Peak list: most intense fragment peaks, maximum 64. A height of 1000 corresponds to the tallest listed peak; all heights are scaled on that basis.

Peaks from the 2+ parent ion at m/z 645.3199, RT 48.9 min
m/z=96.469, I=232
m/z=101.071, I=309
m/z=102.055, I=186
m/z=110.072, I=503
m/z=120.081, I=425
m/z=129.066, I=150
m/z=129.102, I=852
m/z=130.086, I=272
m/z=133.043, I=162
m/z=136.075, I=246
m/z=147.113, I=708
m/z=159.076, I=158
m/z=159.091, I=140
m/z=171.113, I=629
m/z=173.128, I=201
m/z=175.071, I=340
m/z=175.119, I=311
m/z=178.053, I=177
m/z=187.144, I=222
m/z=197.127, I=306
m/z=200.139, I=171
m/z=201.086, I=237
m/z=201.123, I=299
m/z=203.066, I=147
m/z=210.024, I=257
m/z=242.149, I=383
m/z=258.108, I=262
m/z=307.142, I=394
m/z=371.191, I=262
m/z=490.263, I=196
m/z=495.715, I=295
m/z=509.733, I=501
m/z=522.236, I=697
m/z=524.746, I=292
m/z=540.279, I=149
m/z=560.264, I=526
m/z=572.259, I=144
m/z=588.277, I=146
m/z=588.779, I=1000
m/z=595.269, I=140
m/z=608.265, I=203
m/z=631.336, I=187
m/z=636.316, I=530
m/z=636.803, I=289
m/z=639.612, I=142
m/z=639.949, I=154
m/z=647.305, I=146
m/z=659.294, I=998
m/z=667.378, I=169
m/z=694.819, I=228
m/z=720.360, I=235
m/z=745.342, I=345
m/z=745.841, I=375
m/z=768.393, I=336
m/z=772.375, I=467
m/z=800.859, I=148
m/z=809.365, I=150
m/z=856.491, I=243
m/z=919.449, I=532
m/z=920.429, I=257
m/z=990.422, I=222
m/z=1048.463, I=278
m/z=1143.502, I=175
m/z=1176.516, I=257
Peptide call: LGAEFLHSQC[Carbamidomethyl]K
Confidence: very strong, 99%
Modified residues: carbamidomethylation on C10 | Molecular formula: C56H88N16O17S | Matched intensity: 58% | Bond coverage: 9 of 10 | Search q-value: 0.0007 | From protein: Aspartate aminotransferase (WBGene00273223, A0A2A6C546) | Position in protein: 112-122 | Taxon: Pristionchus pacificus
Identified fragments:
588.779,y10(2+)
659.294,y5
129.102,y1-18
147.113,y1
522.236,y4
171.113,b2
919.449,y7
636.316,prec-18(2+)
560.264,y9(2+)
110.072,H immonium
772.375,y6
120.081,F immonium
307.142,y2
242.149,b3
768.393,b7
101.071,Q immonium
524.746,y8(2+)
636.803,prec-17(2+)
130.086,y1-17
258.108,internal-GAE
371.191,b4
201.086,internal-AE
631.336,b6
102.055,E immonium
133.043,C(cam) immonium
129.066,internal-GA
572.259,b10(2+)

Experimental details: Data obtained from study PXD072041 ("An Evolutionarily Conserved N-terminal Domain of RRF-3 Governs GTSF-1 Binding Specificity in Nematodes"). Organisms in this study: Caenorhabditis briggsae and Pristionchus pacificus. The protease here was trypsin. Fragmentation: HCD; instrument: Q Exactive Plus.